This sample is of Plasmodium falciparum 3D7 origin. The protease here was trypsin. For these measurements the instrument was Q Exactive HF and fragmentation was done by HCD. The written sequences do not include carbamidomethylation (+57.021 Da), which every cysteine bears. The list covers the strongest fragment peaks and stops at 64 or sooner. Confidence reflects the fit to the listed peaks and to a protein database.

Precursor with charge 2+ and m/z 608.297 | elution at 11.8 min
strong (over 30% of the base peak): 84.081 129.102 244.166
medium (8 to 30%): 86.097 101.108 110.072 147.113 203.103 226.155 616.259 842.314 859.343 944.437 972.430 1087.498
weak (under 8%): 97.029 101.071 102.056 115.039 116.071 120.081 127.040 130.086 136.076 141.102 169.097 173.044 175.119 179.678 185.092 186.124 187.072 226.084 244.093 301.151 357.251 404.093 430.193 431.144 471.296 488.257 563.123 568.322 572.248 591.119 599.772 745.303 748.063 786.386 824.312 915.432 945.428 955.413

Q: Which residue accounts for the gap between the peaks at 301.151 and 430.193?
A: The separation is 129.042, consistent with glutamate (E) at residue mass 129.043.

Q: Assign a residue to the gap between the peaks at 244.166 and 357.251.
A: That is a gap of 113.085, so it matches leucine or isoleucine (L/I) (residue mass 113.084).

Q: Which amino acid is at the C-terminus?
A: Residue: lysine (K).

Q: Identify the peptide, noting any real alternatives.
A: KGDEGEENIPK (99%)

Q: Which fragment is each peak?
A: 147.113 y1, 244.166 y2, 357.251 y3, 471.296 y4, 1087.498 y10, 186.124 b2, 301.151 b3, 430.193 b4, 616.259 b6, 745.303 b7, 859.343 b8, 972.430 b9, 129.102 y1-H2O, 130.086 y1-NH3, 226.155 y2-H2O, 169.097 b2-NH3, 842.314 b8-NH3, 955.413 b9-NH3, 101.108 a1, 944.437 a9, 187.072 int. EG, 226.084 int. EN-H2O, 244.093 int. EN, 431.144 int. DEGE, 84.081 imm K-NH3, 86.097 imm L/I, 102.056 imm E